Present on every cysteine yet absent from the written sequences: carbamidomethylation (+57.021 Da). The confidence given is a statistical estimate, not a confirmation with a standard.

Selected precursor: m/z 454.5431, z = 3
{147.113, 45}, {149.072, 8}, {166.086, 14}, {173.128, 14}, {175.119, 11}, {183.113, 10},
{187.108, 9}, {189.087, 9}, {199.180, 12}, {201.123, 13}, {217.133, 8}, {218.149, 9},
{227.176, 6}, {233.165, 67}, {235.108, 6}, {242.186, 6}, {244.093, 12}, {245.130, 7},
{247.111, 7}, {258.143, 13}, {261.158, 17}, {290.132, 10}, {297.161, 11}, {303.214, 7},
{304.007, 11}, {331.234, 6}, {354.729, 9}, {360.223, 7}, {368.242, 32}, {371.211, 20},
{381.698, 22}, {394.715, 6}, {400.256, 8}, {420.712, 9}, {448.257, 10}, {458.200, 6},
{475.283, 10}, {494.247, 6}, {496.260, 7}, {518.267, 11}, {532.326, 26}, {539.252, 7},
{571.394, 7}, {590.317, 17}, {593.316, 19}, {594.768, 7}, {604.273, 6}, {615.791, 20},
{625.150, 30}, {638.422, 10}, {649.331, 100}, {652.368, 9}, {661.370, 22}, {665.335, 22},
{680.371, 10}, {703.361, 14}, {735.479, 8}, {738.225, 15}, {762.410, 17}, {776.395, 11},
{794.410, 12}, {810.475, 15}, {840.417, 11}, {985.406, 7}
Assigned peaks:
- 147.113: y1
- 360.223: y3
- 420.712: y7++
- 494.247: y8++
- 615.791: y10++
- 703.361: y6
- 840.417: y7
Call: MDQFHLDDNVK (0.90)
PTMs: none
Molecular formula: C58H88N16O20S
Matched intensity: 12%
Backbone bonds with an ion: 6 of 10
Organism: Bos taurus

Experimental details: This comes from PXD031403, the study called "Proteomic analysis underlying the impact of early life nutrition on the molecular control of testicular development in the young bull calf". The sample under study is from Bos taurus. Conditions of this sample: material: testes parenchyma. Cleaved with trypsin. For these measurements the instrument was Q Exactive and fragmentation was done by HCD.